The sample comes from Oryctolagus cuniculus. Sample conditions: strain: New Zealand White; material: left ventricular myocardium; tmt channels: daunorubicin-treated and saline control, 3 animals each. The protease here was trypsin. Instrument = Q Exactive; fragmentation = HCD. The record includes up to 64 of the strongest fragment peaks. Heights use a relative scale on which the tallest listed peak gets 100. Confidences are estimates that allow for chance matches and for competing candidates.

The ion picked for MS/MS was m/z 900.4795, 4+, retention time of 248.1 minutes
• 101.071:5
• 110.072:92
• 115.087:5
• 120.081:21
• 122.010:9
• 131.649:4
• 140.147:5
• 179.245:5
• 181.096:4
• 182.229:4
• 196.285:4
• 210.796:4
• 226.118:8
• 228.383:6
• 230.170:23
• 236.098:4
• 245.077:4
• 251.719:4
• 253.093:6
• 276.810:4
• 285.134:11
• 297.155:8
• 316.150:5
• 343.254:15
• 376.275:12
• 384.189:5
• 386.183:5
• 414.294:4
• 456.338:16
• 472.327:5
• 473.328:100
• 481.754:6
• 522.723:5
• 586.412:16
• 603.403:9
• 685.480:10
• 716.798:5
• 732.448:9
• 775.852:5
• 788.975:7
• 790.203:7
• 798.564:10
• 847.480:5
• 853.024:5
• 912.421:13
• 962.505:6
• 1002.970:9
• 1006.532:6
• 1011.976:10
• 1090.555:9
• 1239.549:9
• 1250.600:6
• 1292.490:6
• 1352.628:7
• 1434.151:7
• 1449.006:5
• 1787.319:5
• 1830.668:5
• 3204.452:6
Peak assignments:
mz,ion
376.275,y1
473.328,y2
586.412,y3
685.480,y4
798.564,y5
788.975,y12 2+
343.254,b1
456.338,b2
603.403,b3
732.448,b4
847.480,b5
962.505,b6
1090.555,b7
1239.549,b8
1352.628,b9
1011.976,b15 2+
1002.970,b15-H2O 2+
1250.600,b20-NH3 2+
226.118,int PQ
245.077,int ED
253.093,int HD
285.134,int FH
297.155,int PQA
316.150,int DIS
384.189,int SPQA
386.183,int THF
101.071,immonium Q
110.072,immonium H
120.081,immonium F
230.170,cleaved tag
Potential peptides:
#1 [TMT6plex]-IIFEDDQC[Methylthio]LAFHDISPQAPTHFLVIPK[TMT6plex] (secure)
PTMs: a TMT 6/10/11-plex tag on the N-terminus, methylthio (MMTS) blocking on C8 and a TMT 6/10/11-plex tag on K27 | Formula: C161[13C]8H258N36[15N]2O44S2 | Precursor mass error: +3.3 ppm | Matched intensity: 74% | Backbone bonds with an ion: 15 of 26 | Source protein: Adenosine 5'-monophosphoramidase HINT1 (HINT1, P80912) | Position in protein: 31-57